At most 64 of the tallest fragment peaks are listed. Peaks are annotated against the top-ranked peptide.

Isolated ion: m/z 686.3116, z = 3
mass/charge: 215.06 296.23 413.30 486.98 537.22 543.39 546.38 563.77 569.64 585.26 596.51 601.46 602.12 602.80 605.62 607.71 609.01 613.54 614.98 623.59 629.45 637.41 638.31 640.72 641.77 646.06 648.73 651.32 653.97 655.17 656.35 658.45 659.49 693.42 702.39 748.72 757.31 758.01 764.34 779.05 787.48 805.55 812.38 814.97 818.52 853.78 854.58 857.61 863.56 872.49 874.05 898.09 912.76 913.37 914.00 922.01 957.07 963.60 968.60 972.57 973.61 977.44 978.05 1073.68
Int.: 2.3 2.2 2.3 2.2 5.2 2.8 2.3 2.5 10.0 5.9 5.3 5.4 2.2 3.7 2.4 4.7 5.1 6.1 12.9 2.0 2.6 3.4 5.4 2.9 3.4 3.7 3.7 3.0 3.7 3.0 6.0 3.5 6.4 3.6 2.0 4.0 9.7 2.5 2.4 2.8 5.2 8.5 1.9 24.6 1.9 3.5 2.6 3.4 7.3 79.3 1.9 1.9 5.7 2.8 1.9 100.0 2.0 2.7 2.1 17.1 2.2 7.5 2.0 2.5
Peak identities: 413.30 (y3), 585.26 (y5), 656.35 (y6), 787.48 (y7), 486.98 (y9^2+), 602.80 (y11^2+), 814.97 (y15^2+), 872.49 (y16^2+), 922.01 (y17^2+), 614.98 (y17^3+), 296.23 (b3-18), 764.34 (b7-18), 972.57 (y18^2+ or y9)
Ranking:
* LTVDD[-18.0106]QQAMTGQMAGDHTR: 60%

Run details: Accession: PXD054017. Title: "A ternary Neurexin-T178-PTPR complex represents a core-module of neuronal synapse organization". The study covers Mus musculus and Rattus norvegicus. Enzyme used for proteolysis: trypsin. Fragmentation by CID. Fragment masses are of low resolution, good to about 0.5 m/z.